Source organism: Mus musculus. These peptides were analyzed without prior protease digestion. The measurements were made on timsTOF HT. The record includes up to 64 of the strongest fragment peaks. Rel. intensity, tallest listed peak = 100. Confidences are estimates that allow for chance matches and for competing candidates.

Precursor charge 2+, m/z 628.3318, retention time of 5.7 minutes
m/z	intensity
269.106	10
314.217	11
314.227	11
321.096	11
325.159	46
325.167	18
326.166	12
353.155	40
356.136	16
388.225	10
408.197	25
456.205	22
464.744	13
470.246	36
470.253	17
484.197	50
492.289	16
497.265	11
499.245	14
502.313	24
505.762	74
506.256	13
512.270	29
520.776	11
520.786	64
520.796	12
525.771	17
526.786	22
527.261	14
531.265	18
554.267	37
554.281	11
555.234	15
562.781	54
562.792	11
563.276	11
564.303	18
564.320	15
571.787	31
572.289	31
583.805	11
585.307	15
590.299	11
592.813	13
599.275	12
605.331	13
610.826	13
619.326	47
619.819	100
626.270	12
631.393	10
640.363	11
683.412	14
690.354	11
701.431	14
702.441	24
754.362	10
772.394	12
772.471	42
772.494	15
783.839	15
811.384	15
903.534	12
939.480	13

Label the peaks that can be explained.
y7: 701.431
y8: 772.471
y10++: 520.786
y11++: 564.303
y12++: 592.813
b4: 353.155
b5: 484.197
b6: 555.234
b7: 626.270
b8: 754.362
b9: 811.384
b10: 939.480
b10++: 470.246
b11++: 505.762
b12++: 562.781
y10-NH3++: 512.270
y12-H2O++: 583.805
b12-NH3++: 554.267
a4: 325.159
prec-H2O++: 619.326
prec-NH3++: 619.819
HM internal: 269.106
KGK internal: 314.217
SHM internal: 356.136

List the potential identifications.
{"AGSHMAAKGKANL": "confident"}

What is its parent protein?
Catalase (Cat, P24270), residues 515 to 527.

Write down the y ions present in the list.
y7, y8, y10, y11 and y12.

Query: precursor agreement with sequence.
Computed m/z 628.3324, giving -1.0 ppm error.

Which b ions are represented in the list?
b4, b5, b6, b7, b8, b9, b10, b11 and b12.